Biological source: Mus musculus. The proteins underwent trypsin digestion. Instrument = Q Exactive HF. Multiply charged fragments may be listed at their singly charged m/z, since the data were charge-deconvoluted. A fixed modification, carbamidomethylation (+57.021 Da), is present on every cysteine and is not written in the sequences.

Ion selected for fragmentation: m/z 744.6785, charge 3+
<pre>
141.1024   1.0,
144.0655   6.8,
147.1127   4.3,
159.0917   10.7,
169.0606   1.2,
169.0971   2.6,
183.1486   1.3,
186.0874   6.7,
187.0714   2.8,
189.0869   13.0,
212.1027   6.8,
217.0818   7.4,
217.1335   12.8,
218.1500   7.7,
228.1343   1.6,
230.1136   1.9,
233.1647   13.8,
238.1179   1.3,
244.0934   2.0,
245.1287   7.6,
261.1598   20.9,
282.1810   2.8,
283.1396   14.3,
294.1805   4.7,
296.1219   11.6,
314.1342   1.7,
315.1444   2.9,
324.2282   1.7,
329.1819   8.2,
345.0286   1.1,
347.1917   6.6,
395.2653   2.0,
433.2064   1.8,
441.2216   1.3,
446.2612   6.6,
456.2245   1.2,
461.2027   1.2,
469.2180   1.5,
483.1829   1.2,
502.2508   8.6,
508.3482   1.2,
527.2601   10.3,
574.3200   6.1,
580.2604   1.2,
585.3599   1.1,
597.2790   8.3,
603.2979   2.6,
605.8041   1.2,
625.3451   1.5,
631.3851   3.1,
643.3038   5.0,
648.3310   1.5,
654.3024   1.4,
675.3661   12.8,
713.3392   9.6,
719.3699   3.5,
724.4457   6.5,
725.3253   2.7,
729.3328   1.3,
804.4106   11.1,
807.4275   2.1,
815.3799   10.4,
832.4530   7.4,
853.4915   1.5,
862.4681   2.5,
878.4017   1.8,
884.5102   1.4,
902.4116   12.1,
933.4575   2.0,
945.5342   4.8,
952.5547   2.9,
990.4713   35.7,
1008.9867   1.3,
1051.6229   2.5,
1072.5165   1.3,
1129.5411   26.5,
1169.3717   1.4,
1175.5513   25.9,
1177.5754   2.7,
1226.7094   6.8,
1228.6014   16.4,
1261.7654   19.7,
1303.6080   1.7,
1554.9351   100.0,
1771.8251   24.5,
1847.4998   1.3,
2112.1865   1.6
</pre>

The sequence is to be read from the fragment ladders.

The neutral mass calculated from the precursor m/z 744.6785 and charge 3+ is 2231.014 Da.

y ladder, starting at 19.018 for water plus a proton, read from the C-terminus:
y1 147.1127: +128.0949 = K
y2 218.1500: +71.0373 = A
y3 347.1917: +129.0417 = E
y4 446.2612: +99.0695 = V
y5 574.3200: +128.0588 = Q
y6 675.3661: +101.0461 = T
y7 804.4106: +129.0445 = E
y8 933.4575: +129.0469 = E
y9 990.4713: +57.0138 = G
y11 1175.5513: +185.0800 = a mass that would fit A + N, or G + Q
y12 1303.6080: +128.0567 = Q
y(n) 1771.8251: +468.2171 = a gap of unknown composition
Remaining mass between the last y ion and MH+: 460.20 = a gap of unknown composition

b series (read from the N-terminus; start 1.007, a proton):
b2 217.0818: +216.0745 = a mass that would fit D + T, or E + S
b3 314.1342: +97.0524 = P
b4 461.2027: +147.0685 = F

The steps fix <gap 216.0745>PF<gap 468.2171>Q<gap 185.0800>GEETQVEAK, where a mass stands for residues that they leave open.

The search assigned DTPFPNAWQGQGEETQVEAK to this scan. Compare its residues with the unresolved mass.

216.0745 Da is DT, whose residues add up to 216.075.
468.2171 Da is PNAW, whose residues add up to 468.212.
185.0800 Da is GQ, whose residues add up to 185.080.
Calculated mass 2231.013 Da; observed 2231.014 Da.

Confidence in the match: firm, 99%
What each peak is:
147.1127 y1
159.0917 immonium W
189.0869 a2
217.0818 b2
218.1500 y2
283.1396 internal PNA
296.1219 b3-H2O
314.1342 b3
329.1819 y3-H2O
347.1917 y3
433.2064 a4
446.2612 y4
456.2245 internal PFPN
461.2027 b4
469.2180 internal PNAW
527.2601 internal PFPNA
574.3200 y5
597.2790 internal PNAWQ
643.3038 y12-H2O++
654.3024 internal PNAWQG
675.3661 y6
713.3392 internal PFPNAW
725.3253 b7-H2O
804.4106 y7
933.4575 y8
990.4713 y9
1175.5513 y11
1303.6080 y12
1771.8251 y16